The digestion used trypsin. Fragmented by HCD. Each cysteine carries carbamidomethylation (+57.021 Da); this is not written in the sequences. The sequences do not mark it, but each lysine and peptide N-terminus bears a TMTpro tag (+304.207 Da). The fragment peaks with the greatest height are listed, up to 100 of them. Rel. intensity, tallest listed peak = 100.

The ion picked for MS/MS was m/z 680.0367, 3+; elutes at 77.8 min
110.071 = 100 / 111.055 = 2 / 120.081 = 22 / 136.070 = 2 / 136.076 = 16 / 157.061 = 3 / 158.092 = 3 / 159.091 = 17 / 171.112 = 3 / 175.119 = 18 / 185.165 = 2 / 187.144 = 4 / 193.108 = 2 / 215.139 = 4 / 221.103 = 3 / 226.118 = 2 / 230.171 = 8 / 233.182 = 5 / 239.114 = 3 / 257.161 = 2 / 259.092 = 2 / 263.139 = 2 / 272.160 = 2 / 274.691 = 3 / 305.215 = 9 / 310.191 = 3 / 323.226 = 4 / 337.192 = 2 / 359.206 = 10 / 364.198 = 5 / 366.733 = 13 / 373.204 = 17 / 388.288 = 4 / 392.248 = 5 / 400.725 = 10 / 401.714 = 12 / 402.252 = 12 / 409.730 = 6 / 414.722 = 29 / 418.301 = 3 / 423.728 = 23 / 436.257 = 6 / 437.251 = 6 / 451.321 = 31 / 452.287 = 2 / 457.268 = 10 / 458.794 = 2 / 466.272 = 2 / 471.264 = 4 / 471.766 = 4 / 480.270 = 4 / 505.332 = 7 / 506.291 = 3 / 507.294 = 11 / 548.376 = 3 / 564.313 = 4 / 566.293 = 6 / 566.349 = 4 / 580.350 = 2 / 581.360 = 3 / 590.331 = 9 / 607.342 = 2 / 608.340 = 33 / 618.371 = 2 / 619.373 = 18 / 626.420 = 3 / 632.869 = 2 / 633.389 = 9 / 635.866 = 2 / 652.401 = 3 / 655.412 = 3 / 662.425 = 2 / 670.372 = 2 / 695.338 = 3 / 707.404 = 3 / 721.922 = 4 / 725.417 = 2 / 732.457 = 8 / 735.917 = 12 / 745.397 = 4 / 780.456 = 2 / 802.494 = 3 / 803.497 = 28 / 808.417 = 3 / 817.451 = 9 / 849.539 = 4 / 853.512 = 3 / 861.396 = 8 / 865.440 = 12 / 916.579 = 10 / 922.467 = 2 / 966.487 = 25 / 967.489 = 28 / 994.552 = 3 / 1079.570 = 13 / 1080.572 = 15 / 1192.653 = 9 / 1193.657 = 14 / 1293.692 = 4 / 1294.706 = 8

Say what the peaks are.
175.119 [y1] | 437.251 [y3] | 566.293 [y4] | 695.338 [y5] | 808.417 [y6] | 865.440 [y7] | 966.487 [y8] | 1079.570 [y9] | 1192.653 [y10] | 1293.692 [y11] | 436.257 [b1] | 507.294 [b2] | 608.340 [b3] | 745.397 [b4] | 373.204 [b4²⁺] | 423.728 [b5²⁺] | 480.270 [b6²⁺] | 158.092 [y1-NH3] | 257.161 [y2-NH3] | 590.331 [b3-H2O] | 364.198 [b4-H2O²⁺] | 414.722 [b5-H2O²⁺] | 471.264 [b6-H2O²⁺] | 580.350 [a3] | 171.112 [internal-GL] | 187.144 [internal-TL-CO] | 215.139 [internal-TL] | 221.103 [internal-TH-H2O] | 239.114 [internal-TH] | 259.092 [internal-EE] | 263.139 [internal-YV] | 272.160 [internal-ITG] | 110.071 [Imm-H] | 136.076 [Imm-Y] | 305.215 [tag ion] | 471.766 [b6-H2O²⁺ isotope] | 967.489 [y8 isotope] | 1080.572 [y9 isotope]

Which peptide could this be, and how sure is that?
MATHTLITGLEEYVR 99%

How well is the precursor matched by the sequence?
That is an error of -0.3 ppm, since the calculated m/z is 680.0369.

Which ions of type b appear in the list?
b1, b2, b3, b4, b5 and b6.

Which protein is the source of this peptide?
Large proline-rich protein BAG6 (BAG6, P46379), residues 806 to 820.

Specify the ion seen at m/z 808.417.
Assignment for m/z 808.417: y6, i.e. the last 6 residues (LEEYVR), charge 1+.